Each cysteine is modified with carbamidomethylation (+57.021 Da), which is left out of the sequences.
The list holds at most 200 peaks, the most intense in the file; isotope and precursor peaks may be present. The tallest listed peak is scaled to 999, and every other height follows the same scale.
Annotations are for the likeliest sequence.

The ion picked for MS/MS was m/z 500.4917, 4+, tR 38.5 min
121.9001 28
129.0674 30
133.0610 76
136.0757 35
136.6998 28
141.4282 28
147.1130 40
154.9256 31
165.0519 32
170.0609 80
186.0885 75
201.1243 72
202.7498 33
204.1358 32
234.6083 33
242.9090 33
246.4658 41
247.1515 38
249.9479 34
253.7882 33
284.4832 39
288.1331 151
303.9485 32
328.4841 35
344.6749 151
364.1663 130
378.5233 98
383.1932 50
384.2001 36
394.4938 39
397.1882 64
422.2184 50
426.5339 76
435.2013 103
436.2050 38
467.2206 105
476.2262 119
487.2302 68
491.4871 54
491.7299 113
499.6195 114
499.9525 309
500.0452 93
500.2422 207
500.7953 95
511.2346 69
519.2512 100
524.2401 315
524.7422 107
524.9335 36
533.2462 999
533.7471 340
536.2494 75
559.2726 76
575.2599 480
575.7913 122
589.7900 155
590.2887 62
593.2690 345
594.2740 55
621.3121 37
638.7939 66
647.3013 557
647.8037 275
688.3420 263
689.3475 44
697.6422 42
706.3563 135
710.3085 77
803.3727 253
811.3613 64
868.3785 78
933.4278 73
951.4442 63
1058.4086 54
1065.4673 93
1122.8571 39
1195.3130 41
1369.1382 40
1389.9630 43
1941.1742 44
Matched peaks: 147.1130 y1 +K | 204.1358 y2 +G | 364.1663 y3 +C | 435.2013 y4 +A | 536.2494 y5 +T | 593.2690 y6 +G | 706.3563 y7 +L | 186.0885 b2 +AN | 422.2184 b4 +VH | 559.2726 b5 +H | 397.1882 b7++ +YA | 951.4442 b9 +GT | 476.2262 b9++ | 533.2462 b10++ +N | 589.7900 b11++ +I | 647.3013 b12++ +D | 575.2599 y6-H2O | 288.1331 y6-H2O++ | 688.3420 y7-H2O | 344.6749 y7-H2O++ | 803.3727 y8-H2O | 933.4278 b9-H2O | 467.2206 b9-H2O++ | 524.2401 b10-H2O++ | 638.7939 b12-NH3++ | 129.0674 int(AG) | 136.0757 imm(Y) | 436.2050 y4 13C | 524.7422 b10-H2O++ 13C | 533.7471 b10++ 13C | 590.2887 b11++ 13C | 594.2740 y6 13C | 647.8037 b12++ 13C | 689.3475 y7-H2O 13C
ID: ANVHHYAGTNIDLGTACGK [0.99]
Mods: only the fixed ones | Molecular formula: C84H131N27O28S | Calculated mass: 1997.9378 Da | Precursor mass error: -0.0 ppm | Bonds covered: 14 of 18 | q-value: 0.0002 | Source protein: Large ribosomal subunit protein eL30A (rpl3001, P52808) | Residues: 71-89 | Protein's organism: Schizosaccharomyces pombe | Order taken from the database: A1-N2, V3-H4, Y6-A7, G8-T9

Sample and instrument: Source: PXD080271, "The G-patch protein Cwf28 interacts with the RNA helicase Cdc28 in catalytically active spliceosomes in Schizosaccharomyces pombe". In terms of species, the sample is from Schizosaccharomyces pombe. The study asks which proteins associate with the essential fission yeast G-patch protein Cwf28, to place it within the spliceosome. Native Cwf28-containing complexes were isolated by tandem affinity purification from a TAP-tagged strain and identified by LC-MS/MS. Two biological replicates were each measured in technical duplicate, with no control pulldown. Recorded for this sample: strain: h- cwf28-TAP::KanMX4; genotype: Cwf28 C-terminally TAP-tagged; material: tandem affinity purification eluate from cells; treatment: bait: Cwf28-TAP; medium: YE + 5S, 32 °C; extract: tandem affinity purification, tryptic digest. Enzymatic digestion was performed using trypsin. Spectra were acquired by HCD fragmentation; the instrument was LTQ Orbitrap Elite.